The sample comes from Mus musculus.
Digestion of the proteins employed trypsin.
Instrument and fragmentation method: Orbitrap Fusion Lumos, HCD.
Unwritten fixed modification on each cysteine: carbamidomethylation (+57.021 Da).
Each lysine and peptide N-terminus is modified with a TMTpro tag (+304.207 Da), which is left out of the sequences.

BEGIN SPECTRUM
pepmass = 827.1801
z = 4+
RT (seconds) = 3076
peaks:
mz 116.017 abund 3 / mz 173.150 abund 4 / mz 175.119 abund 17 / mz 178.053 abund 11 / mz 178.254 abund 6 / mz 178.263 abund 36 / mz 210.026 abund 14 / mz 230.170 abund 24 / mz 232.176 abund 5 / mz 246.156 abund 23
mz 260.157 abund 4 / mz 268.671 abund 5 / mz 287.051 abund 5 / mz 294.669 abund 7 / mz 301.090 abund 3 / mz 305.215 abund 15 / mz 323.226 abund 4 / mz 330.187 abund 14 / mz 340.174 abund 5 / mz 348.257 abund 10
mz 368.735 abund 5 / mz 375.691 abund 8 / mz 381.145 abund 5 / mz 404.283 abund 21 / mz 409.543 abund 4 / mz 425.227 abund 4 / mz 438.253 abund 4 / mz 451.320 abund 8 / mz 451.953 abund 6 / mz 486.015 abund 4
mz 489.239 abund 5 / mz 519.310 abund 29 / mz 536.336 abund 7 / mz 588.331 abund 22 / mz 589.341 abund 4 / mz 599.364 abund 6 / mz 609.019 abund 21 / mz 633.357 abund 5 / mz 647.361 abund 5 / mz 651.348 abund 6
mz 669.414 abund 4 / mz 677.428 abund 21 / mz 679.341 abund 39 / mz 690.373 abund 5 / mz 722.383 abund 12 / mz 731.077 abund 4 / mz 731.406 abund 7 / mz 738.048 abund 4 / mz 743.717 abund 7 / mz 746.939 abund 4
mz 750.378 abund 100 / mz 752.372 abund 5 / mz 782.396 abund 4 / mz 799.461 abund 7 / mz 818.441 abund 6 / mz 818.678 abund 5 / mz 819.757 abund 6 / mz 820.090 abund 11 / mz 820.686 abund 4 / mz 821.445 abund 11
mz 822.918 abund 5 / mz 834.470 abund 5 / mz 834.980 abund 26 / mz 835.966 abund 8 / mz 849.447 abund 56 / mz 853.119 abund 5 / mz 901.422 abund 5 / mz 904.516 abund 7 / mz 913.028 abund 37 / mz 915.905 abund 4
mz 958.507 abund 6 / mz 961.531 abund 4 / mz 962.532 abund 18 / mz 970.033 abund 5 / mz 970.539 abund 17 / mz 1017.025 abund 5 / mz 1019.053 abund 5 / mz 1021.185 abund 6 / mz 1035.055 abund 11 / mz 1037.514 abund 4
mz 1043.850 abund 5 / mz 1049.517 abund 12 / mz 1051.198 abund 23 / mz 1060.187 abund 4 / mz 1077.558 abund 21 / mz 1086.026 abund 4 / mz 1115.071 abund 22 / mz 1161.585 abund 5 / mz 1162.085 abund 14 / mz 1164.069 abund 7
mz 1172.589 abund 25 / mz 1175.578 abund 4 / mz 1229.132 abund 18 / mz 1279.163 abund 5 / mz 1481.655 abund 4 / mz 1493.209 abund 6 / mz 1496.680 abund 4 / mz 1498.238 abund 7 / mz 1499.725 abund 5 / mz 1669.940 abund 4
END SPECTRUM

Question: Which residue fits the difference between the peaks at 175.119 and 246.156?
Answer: A difference of 71.037 is observed; it matches alanine (A), residue mass 71.037.

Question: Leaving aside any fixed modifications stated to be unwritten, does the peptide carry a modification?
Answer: Reportable modification: yes; deamidation on N15.

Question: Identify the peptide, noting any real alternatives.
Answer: VDCAVLDCEDGVAEN(deam)KKNEAR
ID confidence: very strong

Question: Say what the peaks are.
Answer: 175.12 (y1) | 246.16 (y2) | 305.22 (cleaved tag) | 404.28 (b1) | 451.95 (y6³⁺) | 489.24 (y4) | 519.31 (b2) | 609.02 (y11³⁺) | 647.36 (y12³⁺) | 651.35 (a3) | 677.43 (y6²⁺) | 679.34 (b3) | 690.37 (y13³⁺) | 722.38 (a4) | 743.72 (y14³⁺) | 750.38 (b4) | 799.46 (y8²⁺) | 819.76 (y16³⁺) | 820.09 (y16³⁺+i) | 822.92 (parent-NH3⁴⁺) | 834.98 (y9²⁺) | 849.45 (b5) | 904.52 (y5-NH3) | 913.03 (y11²⁺) | 961.53 (y12-H2O²⁺) | 962.53 (b6) | 970.54 (y12²⁺) | 1035.06 (y13²⁺) | 1077.56 (b7) | 1115.07 (y14²⁺) | 1164.07 (y15-NH3²⁺) | 1172.59 (y15²⁺) | 1229.13 (y16²⁺) | 1481.66 (b10)

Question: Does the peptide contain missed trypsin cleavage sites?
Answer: 2 altogether: after K16 and K17.

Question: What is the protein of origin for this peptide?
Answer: Citramalyl-CoA lyase, mitochondrial (Clybl, Q8R4N0), residues 65 to 85.

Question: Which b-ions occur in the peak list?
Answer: b1, b2, b3, b4, b5, b6, b7 and b10.